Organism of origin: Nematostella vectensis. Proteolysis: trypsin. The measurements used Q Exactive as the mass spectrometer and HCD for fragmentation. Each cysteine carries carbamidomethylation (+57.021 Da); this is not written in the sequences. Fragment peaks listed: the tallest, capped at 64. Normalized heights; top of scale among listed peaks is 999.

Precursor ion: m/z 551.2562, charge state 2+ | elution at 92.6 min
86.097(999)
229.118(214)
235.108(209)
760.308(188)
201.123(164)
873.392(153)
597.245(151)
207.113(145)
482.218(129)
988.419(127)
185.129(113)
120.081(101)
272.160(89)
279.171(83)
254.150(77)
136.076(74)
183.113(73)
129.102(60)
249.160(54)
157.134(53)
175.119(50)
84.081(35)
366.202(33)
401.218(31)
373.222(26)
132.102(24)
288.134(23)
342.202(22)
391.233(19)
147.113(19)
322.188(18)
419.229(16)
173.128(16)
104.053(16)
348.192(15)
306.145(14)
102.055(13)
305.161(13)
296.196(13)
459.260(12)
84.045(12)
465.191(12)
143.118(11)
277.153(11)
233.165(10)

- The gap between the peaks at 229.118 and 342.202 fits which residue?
  Between the peaks lies a gap of 113.084, matching leucine or isoleucine (L/I), for which the residue mass is 113.084.

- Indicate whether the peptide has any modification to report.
  Modifications to report: none.

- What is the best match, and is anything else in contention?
  1) IDLYDCFR (99%)

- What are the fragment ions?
  86.097 imm. L/I | 229.118 b2 | 760.308 y5 | 201.123 a2 | 873.392 y6 | 597.245 y4 | 482.218 y3 | 988.419 y7 | 120.081 imm. F | 136.076 imm. Y | 249.160 internal LY-CO | 175.119 y1 | 342.202 b3 | 322.188 y2 | 305.161 y2-NH3 | 465.191 y3-NH3 | 277.153 internal LY

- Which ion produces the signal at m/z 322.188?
  The annotation at m/z 322.188 is y2, which stands for the last 2 residues (FR), charge 1+.

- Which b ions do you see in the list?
  b2 and b3.

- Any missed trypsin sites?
  No, none.